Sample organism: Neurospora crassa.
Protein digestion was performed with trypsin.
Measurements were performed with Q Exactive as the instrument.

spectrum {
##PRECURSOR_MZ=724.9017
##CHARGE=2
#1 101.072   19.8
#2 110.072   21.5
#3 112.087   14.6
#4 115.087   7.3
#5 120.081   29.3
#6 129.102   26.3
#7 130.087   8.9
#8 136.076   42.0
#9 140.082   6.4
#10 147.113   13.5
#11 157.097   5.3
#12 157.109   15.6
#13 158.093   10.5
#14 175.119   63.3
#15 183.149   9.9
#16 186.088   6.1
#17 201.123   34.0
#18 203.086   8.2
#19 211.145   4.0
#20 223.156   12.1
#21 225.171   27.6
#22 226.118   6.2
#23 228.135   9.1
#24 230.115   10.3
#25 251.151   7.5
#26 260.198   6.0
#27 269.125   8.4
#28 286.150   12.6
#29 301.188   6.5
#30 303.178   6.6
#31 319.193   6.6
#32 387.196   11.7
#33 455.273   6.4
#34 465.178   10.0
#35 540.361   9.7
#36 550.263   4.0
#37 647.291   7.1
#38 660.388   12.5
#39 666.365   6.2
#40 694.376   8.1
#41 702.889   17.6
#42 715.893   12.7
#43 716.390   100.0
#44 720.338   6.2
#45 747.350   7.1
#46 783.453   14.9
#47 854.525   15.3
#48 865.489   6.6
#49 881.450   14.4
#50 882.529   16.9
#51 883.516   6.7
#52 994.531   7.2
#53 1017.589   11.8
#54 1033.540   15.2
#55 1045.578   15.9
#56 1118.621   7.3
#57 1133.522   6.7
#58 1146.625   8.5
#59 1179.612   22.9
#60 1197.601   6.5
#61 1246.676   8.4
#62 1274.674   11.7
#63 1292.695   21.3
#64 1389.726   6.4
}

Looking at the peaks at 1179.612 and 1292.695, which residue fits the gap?
A difference of 113.083 is observed; it matches leucine or isoleucine (L/I), residue mass 113.084.

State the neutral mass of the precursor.
It is 1447.789 Da, since (m/z − 1.00728) × 2 gives that value.

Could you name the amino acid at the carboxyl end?
Residue: arginine (R).

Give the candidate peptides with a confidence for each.
RIANISQVYTQR [0.99]

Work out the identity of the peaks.
101.072 -> Imm-Q; 112.087 -> Imm-R-NH3; 136.076 -> Imm-Y; 157.109 -> y1-H2O; 158.093 -> y1-NH3; 175.119 -> y1; 186.088 -> internal-AN; 201.123 -> internal-IS; 228.135 -> internal-NI; 230.115 -> internal-TQ; 286.150 -> y2-NH3; 303.178 -> y2; 319.193 -> b6-H2O++; 387.196 -> y3-NH3; 455.273 -> b4; 550.263 -> y4-NH3; 715.893 -> precursor-H2O++; 716.390 -> precursor-NH3++; 783.453 -> b7; 865.489 -> b8-NH3; 881.450 -> y7; 994.531 -> y8; 1017.589 -> a9; 1045.578 -> b9; 1146.625 -> b10; 1179.612 -> y10; 1274.674 -> b11; 1292.695 -> y11

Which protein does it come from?
Proteasome subunit alpha type 6 (pca-1, Q7S051), residues 115 to 126.

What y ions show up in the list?
y1, y2, y7, y8, y10 and y11.

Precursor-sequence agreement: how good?
Since the calculated m/z is 724.9021, the error works out to -0.5 ppm.